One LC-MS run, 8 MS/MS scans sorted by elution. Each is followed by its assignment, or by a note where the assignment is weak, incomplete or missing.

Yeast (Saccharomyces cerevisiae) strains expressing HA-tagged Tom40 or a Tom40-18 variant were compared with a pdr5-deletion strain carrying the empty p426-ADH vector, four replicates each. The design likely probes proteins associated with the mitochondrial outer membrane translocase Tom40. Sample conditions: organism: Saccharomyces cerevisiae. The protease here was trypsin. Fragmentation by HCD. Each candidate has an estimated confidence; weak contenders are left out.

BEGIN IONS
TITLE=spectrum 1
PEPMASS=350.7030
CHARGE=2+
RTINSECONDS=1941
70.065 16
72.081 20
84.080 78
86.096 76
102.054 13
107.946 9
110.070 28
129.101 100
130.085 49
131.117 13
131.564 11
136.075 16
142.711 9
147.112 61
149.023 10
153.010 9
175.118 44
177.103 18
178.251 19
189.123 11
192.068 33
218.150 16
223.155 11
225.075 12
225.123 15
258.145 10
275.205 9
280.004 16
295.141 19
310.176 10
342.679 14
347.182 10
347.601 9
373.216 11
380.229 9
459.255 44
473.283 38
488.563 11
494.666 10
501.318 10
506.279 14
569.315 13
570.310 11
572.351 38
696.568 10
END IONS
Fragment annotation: none made
Sequences that fit: unknown

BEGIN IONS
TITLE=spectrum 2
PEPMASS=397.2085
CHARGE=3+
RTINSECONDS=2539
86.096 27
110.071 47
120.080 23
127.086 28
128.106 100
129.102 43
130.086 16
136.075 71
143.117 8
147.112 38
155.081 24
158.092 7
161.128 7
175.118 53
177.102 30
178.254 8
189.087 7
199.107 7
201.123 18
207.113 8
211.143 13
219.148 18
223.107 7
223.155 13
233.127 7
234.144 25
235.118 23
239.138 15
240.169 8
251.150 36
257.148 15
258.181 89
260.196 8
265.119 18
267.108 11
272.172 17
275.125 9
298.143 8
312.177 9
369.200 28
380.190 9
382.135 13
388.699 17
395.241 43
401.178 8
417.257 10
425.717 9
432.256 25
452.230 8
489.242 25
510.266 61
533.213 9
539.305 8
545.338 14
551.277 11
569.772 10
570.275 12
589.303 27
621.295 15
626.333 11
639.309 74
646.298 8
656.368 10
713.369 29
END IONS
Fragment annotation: none made
Sequences that fit: unidentified

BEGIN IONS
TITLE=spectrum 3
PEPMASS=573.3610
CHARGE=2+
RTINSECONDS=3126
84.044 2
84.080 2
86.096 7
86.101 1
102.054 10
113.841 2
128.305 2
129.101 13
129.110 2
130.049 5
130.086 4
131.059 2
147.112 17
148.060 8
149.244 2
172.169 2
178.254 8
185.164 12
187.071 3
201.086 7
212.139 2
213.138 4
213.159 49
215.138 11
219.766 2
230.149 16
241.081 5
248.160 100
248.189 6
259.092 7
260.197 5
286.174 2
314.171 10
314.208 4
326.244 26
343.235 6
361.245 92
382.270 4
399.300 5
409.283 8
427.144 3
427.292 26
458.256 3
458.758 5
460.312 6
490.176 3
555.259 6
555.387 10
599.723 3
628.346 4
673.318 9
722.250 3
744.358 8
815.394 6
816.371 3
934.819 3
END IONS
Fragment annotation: 147.112 (y1 +K), 248.160 (y2 +T), 361.245 (y3 +I), 460.312 (y4 +V), 230.149 (b2 +TK), 343.235 (b3 +I), 129.101 (y1-H2O), 130.086 (y1-NH3), 286.174 (y5-H2O(2+)), 212.139 (b2-H2O), 185.164 (int. VI-CO), 213.159 (int. VI), 215.138 (int. IT), 314.208 (int. VIT), 84.044 (Imm-E-H2O), 84.080 (Imm-K-NH3), 86.096 (Imm-L/I), 102.054 (Imm-E)
Sequences that fit:
1. TKIITEVITK	80%

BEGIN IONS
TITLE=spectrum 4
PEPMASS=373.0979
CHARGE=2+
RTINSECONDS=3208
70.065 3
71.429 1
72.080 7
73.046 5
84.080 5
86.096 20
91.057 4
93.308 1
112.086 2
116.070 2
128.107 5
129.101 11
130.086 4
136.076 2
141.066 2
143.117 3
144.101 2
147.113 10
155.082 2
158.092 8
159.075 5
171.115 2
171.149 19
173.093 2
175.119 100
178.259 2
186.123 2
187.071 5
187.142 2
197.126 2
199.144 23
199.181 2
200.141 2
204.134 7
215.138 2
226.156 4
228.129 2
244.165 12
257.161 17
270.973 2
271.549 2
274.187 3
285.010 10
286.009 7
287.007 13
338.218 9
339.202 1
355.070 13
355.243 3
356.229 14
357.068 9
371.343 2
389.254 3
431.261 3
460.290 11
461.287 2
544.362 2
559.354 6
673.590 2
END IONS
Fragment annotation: none made
Sequences that fit: no reliable match

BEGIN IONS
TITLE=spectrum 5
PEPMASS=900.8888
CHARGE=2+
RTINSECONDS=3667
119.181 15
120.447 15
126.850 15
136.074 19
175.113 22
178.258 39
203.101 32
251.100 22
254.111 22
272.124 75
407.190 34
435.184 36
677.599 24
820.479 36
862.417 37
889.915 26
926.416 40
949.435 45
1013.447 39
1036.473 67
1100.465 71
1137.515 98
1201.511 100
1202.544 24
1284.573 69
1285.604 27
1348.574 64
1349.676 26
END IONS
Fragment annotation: 926.416 (y8), 1013.447 (y9 +S), 1100.465 (y10 +S), 1201.511 (y11 +T), 1348.574 (y12 +F), 203.101 (b2 +TT), 949.435 (y9-CH4SO), 1036.473 (y10-CH4SO), 1137.515 (y11-CH4SO), 1284.573 (y12-CH4SO), 272.124 (b3-H2O), 435.184 (b4-H2O), 136.074 (Imm-Y)
Sequences that fit:
1. TTSYFTSSSSNNTTM[Oxidation]R	90%
Backbone bonds with an ion: 6 of 15

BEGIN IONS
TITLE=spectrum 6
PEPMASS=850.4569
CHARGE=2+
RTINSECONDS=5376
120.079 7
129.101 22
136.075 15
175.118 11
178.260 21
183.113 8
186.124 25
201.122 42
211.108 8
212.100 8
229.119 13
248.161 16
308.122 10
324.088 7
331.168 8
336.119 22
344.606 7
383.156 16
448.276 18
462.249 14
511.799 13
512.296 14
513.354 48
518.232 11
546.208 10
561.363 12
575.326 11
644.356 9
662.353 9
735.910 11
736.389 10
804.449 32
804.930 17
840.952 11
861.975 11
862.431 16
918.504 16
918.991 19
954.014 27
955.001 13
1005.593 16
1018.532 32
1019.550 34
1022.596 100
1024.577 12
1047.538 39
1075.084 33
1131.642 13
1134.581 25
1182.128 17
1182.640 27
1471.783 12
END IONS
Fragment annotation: none made
Sequences that fit: none found

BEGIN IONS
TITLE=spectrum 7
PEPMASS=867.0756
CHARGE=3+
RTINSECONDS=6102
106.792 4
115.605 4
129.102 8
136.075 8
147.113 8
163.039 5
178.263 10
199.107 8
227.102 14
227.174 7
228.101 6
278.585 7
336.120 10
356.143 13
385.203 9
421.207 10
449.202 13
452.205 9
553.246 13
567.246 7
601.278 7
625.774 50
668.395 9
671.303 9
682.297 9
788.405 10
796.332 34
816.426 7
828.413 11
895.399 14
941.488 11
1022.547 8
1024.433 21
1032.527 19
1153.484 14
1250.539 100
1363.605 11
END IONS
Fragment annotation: 147.113 (y1 +K), 452.205 (y3 +C[+71.0371]M), 553.246 (y4 +T), 682.297 (y5 +E), 796.332 (y6 +N), 895.399 (y7 +V), 1024.433 (y8 +E), 1153.484 (y9 +E), 1250.539 (y10 +P), 625.774 (y10(2+)), 1363.605 (y11 +L), 336.120 (b3 +YDG), 449.202 (b4 +I), 129.102 (y1-H2O), 421.207 (a4), 199.107 (int. PE-CO), 227.102 (int. PE), 356.143 (int. PEE), 136.075 (Imm-Y)
Sequences that fit:
1. YDGIVLATMGAGSLPEEVNETC[+71.0371]MK	90%

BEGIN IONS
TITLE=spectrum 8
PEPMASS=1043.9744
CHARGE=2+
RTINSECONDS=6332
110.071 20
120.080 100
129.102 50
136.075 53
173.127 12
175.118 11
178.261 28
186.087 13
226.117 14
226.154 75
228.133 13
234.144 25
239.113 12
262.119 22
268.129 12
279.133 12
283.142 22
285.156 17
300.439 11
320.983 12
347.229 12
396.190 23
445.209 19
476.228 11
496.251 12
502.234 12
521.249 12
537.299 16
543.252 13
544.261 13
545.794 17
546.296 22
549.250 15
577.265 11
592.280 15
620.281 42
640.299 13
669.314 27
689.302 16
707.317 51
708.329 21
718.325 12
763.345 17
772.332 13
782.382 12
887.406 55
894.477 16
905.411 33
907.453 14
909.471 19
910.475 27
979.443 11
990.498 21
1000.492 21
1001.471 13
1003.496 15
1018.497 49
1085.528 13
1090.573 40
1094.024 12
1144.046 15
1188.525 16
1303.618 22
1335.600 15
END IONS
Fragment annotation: none made
Sequences that fit: none found